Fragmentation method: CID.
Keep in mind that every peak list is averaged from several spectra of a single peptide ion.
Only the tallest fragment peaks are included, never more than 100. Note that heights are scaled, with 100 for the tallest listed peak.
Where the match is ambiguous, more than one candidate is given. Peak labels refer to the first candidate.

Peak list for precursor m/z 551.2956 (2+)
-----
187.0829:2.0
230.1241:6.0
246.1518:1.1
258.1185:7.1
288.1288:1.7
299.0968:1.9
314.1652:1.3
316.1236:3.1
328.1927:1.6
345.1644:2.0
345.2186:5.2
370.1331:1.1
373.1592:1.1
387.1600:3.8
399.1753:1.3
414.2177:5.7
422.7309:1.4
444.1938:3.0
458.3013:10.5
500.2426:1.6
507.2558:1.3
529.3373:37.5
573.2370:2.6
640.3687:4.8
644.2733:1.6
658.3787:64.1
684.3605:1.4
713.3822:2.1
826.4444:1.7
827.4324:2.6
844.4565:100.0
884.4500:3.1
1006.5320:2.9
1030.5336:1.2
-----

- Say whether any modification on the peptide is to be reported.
  None.

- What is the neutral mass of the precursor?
  Take the m/z, subtract 1.00728, multiply what remains by 2, and you get 1100.577 Da.

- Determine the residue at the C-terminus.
  Arginine, written R.

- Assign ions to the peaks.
  - 246.15: y2
- 345.22: y3
- 458.30: y4
- 529.34: y5
- 658.38: y6
- 844.46: y7
- 422.73: y7 2+
- 1030.53: y8
- 258.12: b2
- 444.19: b3
- 573.24: b4
- 644.27: b5
- 328.19: y3-NH3
- 640.37: y6-H2O
- 826.44: y7-H2O
- 827.43: y7-NH3
- 414.22: y7-NH3 2+
- 507.26: y8-NH3 2+
- 230.12: a2
- 288.13: int. WE-CO
- 314.17: int. EAI
- 316.12: int. WE
- 345.16: int. WW-CO
- 373.16: int. WW
- 387.16: int. WEA
- 500.24: int. WEAI

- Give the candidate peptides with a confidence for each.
  AWWEAIVAR
How sure: 99%

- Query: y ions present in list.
  y2, y3, y4, y5, y6, y7 and y8.

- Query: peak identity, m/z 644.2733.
  The signal at m/z 644.2733 is annotated b5: the first 5 residues (AWWEA), charge 1+.

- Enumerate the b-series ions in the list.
  b2, b3, b4 and b5.

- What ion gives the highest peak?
  At m/z 844.4565 the ion is y7, which denotes the last 7 residues (WEAIVAR), charge 1+.